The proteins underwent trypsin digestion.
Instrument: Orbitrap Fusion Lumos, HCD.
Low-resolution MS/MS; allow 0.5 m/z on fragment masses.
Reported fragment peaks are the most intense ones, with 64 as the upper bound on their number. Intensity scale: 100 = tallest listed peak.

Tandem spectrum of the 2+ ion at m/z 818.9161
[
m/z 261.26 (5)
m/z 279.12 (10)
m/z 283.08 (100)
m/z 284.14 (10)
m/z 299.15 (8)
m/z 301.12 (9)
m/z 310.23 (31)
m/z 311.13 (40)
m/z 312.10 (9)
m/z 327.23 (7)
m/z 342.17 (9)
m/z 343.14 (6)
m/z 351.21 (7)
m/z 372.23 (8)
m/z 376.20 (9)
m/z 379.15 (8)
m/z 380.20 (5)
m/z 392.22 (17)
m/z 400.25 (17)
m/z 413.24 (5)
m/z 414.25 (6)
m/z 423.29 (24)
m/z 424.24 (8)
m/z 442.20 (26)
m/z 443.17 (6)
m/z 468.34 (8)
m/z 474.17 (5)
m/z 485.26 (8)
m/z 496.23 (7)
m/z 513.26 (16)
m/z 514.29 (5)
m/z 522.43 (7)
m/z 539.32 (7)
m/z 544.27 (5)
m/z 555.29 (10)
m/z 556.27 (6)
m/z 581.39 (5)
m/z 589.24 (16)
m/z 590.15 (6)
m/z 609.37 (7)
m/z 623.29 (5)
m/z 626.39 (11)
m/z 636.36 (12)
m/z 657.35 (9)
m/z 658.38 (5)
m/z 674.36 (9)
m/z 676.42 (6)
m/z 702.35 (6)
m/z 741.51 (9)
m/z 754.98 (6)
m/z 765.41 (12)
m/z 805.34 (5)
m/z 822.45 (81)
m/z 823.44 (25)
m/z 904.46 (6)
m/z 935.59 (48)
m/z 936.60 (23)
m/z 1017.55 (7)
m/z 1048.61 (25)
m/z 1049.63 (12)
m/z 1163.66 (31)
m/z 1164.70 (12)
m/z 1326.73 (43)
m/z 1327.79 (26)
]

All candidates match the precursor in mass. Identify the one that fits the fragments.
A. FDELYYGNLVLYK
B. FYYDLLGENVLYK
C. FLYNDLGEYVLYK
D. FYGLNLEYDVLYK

B
Matched b and y ions: 7 for A, 15 for B, 7 for C and 7 for D.

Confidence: 0.99
Ion assignments: a2 = 283.08 | y7 = 822.45 | y8 = 935.59 | y11 = 1326.73 | b2 = 311.13 | y2 = 310.23 | y10 = 1163.66 | y11 13C = 1327.79 | y7 13C = 823.44 | y9 = 1048.61 | y3 = 423.29 | y8 13C = 936.60 | b4 = 589.24 | y5 = 636.36 | y9 13C = 1049.63 | y6 = 765.41 | y10 13C = 1164.70 | a5 = 674.36 | y3 13C = 424.24 | y8²⁺ = 468.34 | y4 = 522.43 | b5 = 702.35 | b4 13C = 590.15 | y7-NH3 = 805.34 | b3 = 474.17